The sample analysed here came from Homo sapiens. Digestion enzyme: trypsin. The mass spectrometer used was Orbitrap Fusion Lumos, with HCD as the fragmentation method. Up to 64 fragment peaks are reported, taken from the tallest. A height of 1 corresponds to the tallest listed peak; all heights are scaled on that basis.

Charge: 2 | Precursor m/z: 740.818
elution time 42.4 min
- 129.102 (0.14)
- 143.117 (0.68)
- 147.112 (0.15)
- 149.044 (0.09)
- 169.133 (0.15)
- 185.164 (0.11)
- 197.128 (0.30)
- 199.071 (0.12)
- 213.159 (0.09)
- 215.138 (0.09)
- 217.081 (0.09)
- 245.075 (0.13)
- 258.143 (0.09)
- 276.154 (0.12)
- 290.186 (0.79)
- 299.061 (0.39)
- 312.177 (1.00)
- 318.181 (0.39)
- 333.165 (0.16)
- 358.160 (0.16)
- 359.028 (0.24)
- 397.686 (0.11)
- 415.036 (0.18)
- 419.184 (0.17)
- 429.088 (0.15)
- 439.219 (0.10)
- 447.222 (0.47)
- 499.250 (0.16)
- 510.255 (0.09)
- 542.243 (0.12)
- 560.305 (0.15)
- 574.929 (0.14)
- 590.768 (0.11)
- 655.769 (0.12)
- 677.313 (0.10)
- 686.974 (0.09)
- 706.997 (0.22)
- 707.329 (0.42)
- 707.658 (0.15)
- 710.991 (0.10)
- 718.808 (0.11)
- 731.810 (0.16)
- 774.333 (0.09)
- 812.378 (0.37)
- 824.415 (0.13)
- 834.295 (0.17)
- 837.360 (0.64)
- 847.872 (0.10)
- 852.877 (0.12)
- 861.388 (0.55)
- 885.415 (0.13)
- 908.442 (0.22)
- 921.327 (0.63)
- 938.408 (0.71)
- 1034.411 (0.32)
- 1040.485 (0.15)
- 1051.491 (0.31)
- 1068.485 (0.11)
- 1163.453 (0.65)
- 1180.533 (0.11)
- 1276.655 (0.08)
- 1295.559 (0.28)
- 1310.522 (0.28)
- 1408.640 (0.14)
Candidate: (cam)-IFEISC(cam)C(cam)SDHR
Match confidence: 80%
Could also be: none
Peak identities: 143.117 a1, 290.186 a2, 312.177 y2, 318.181 b2, 447.222 b3, 560.305 b4, 655.769 y10^2+, 731.810 precursor-H2O^2+, 834.295 y6, 921.327 y7, 1034.411 y8, 1163.453 y9, 1310.522 y10